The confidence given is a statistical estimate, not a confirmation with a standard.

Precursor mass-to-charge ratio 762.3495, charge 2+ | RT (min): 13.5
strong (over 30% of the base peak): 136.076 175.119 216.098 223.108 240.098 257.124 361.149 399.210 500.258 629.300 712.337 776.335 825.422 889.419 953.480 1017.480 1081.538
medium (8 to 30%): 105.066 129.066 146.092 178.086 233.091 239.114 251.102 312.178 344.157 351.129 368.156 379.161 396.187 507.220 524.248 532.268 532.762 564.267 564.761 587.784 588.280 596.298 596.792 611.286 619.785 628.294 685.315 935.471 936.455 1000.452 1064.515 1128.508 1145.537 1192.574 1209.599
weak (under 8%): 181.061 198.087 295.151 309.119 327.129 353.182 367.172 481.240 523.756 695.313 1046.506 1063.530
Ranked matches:
#1 YSQQQLM[+15.9949]ETSHR (almost certain, 99%)
Formula: C62H98N20O23S
Calculated mass: 1522.6834 Da
Bonds covered: 10 of 11
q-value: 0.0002
Neutral mass: 1522.684 Da
Residues whose order the peaks leave open: Y1-S2
Fragment annotation: y1 (175.12), y2 (312.18), y3 (399.21), y4 (500.26), y5 (629.30), y6 (776.34), y7 (889.42), y8 (1017.48), y9 (1145.54), b2 (251.10), b3 (379.16), b4 (507.22), y2-NH3 (295.15), y5-H2O (611.29), y6-CH4SO (712.34), y7-CH4SO (825.42), y8-CH4SO (953.48), y8-NH3 (1000.45), y9-CH4SO (1081.54), y9-NH3 (1128.51), y9-H2O 2+ (564.27), y9-NH3 2+ (564.76), y10-CH4SO (1209.60), y10-H2O 2+ (628.29), b2-H2O (233.09), b3-H2O (361.15), a2 (223.11), int. SQ-H2O (198.09), int. SQ (216.10), int. QQ (257.12), int. SQQ (344.16), imm. Y (136.08)

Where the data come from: Digestion: trypsin. MS/MS fragmentation: HCD.